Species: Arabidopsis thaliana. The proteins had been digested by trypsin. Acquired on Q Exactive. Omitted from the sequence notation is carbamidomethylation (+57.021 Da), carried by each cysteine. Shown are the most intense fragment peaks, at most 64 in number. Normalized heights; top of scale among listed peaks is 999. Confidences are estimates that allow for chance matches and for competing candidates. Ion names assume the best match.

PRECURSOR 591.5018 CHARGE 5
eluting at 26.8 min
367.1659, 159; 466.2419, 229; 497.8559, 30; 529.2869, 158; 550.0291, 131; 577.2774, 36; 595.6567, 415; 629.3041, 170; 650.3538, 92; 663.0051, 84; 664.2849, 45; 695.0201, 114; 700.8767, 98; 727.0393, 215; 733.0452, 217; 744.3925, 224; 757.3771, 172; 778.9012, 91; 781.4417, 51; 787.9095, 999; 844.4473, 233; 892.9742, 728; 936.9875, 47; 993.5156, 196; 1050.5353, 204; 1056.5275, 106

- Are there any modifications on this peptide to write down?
  None.

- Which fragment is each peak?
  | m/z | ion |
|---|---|
| 529.2869 | y8^2+ |
| 650.3538 | y10^2+ |
| 700.8767 | y11^2+ |
| 744.3925 | y12^2+ |
| 787.9095 | y13^2+ |
| 844.4473 | y14^2+ |
| 892.9742 | y15^2+ |
| 595.6567 | y15^3+ |
| 993.5156 | y18^2+ |
| 1050.5353 | y19^2+ |
| 733.0452 | y20^3+ |
| 466.2419 | b5 |
| 629.3041 | b6 |
| 757.3771 | b7 |
| 778.9012 | y13-18^2+ |

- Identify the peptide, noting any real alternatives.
  ASHAVYQPNGGSPISSTNKPISENRWR (prob. 99%)

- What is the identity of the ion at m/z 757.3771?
  m/z 757.3771 is due to b7, that is, the first 7 residues (ASHAVYQ), charge 1+.

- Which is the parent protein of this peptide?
  12-oxophytodienoate reductase 3 (OPR3, Q9FUP0), residues 113 to 139; the same sequence is also encoded elsewhere (other genes: 3).